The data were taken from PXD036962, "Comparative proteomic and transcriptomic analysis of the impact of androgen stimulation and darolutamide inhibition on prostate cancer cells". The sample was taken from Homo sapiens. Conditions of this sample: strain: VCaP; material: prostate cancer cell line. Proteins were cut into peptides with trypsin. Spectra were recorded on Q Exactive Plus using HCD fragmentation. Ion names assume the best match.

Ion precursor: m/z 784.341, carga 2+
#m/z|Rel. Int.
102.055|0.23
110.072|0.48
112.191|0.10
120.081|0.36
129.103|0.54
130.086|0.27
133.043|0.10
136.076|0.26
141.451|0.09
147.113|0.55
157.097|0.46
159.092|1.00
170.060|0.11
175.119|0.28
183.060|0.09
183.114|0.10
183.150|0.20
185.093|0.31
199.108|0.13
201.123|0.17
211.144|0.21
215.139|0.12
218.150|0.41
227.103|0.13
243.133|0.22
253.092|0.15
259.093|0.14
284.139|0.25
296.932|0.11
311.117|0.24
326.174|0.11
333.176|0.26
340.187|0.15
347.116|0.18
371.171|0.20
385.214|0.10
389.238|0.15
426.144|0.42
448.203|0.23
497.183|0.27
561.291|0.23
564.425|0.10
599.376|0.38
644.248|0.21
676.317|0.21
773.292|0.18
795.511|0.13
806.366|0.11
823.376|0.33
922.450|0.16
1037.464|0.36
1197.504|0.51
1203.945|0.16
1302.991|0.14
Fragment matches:
m/z 147.113: y1
m/z 218.150: y2
m/z 333.176: y3
m/z 448.203: y4
m/z 561.291: y5
m/z 676.317: y6
m/z 823.376: y7
m/z 922.450: y8
m/z 1037.464: y9
m/z 1197.504: y10
m/z 185.093: b2
m/z 371.171: b3
m/z 129.103: y1-H2O
m/z 130.086: y1-NH3
m/z 201.123: y2-NH3
m/z 806.366: y7-NH3
m/z 157.097: a2
m/z 284.139: internal PW
m/z 347.116: internal WC[+57.0215]
m/z 120.081: imm F
m/z 133.043: imm C(cam)
m/z 159.092: imm W
Match: SPWC[+57.0215]DVFDIDDAK, near certain
Monoisotopic mass: 1566.6661 Da
Matched intensity: 55%
Backbone bonds with an ion: 11 of 12
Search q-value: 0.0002
Taxon: Homo sapiens